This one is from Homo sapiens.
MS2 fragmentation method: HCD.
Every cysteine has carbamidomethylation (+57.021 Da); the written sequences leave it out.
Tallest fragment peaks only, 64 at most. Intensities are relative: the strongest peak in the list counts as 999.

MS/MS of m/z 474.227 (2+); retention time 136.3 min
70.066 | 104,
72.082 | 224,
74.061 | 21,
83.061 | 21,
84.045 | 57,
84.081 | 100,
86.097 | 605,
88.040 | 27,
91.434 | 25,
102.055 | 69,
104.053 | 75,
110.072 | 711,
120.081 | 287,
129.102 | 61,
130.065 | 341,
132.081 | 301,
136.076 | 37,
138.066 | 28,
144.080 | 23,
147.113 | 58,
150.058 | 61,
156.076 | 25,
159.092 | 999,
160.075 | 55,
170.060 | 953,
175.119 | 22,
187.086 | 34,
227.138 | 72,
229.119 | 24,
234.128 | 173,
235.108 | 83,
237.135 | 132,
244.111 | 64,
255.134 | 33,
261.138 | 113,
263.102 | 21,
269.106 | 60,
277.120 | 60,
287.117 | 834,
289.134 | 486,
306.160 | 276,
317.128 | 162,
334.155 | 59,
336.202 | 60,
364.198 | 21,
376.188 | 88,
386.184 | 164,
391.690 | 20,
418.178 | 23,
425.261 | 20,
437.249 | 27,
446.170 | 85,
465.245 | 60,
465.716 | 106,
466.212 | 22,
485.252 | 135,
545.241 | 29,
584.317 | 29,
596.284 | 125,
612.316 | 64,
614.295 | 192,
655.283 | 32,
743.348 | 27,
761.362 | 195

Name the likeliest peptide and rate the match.
1. WFEVVHM: 99%

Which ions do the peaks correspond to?
159.092 = imm W | 287.117 = y2 | 110.072 = imm H | 120.081 = imm F | 306.160 = a2 | 72.082 = imm V | 761.362 = y6 | 614.295 = y5 | 386.184 = y3 | 485.252 = y4 | 237.135 = internal VH | 596.284 = y5-H2O | 465.716 = precursor-NH3++ | 376.188 = internal FEV | 104.053 = imm M | 102.055 = imm E | 150.058 = y1 | 277.120 = internal FE | 336.202 = internal VVH | 465.245 = internal EVVH | 269.106 = y2-H2O | 334.155 = b2 | 84.045 = imm E-H2O | 743.348 = y6-H2O | 229.119 = internal EV

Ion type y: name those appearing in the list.
y1, y2, y3, y4, y5 and y6.

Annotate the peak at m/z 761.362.
The ion at m/z 761.362 is y6, corresponding to the last 6 residues (FEVVHM), charge 1+.

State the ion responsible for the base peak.
Ion: imm W. m/z: 159.092. Corresponds to the immonium ion of tryptophan.